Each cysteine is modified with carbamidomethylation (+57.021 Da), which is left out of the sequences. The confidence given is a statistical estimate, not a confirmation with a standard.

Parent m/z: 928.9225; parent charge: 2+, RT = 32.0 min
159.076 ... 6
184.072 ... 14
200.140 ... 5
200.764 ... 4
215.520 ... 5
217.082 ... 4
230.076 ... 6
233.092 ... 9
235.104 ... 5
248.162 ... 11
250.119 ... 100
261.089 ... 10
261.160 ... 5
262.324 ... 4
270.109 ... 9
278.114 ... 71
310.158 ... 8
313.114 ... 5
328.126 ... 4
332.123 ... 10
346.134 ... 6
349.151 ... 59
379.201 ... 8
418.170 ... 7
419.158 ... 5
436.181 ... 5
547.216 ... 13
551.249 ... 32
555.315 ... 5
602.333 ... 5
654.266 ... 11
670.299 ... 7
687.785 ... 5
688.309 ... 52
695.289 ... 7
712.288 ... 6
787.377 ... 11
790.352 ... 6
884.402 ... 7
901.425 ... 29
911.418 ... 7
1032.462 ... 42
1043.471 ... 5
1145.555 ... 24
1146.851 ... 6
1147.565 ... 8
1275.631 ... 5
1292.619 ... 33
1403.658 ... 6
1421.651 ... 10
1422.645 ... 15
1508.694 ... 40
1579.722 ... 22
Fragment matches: y2+ (248.162), y3+ (379.201), y5+ (551.249), y6+ (688.309), y7+ (787.377), y8+ (901.425), y9+ (1032.462), y10+ (1145.555), y11+ (1292.619), y12+ (1421.651), y13+ (1508.694), y14+ (1579.722), y14++ (790.352), b2+ (278.114), b3+ (349.151), b4+ (436.181), b6+ (712.288), y6-H2O+ (670.299), y8-NH3+ (884.402), y12-H2O+ (1403.658), b2-NH3+ (261.089), b3-NH3+ (332.123), b4-H2O+ (418.170), b4-NH3+ (419.158), b5-H2O+ (547.216), a2+ (250.119), internal-AS (159.076), internal-SE (217.082), internal-FL (261.160), y12+ M+1 (1422.645)
Candidate: NYASEFLMNVHGDMTK (confidence 99%)
Calculated monoisotopic mass: 1855.8233 Da
Backbone bonds with an ion: 12 of 15
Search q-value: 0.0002
Measured neutral mass: 1855.830 Da

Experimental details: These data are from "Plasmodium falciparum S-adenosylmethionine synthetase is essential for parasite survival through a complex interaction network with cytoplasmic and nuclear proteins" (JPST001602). Experimental condition: organism: Plasmodium falciparum; strain: NF54; extract: streptavidin pull-down of biotinylated proteins; method: nanoLC-MS/MS Orbitrap Exploris 480 DDA positive mode. Digested with trypsin. The method of fragmentation was HCD.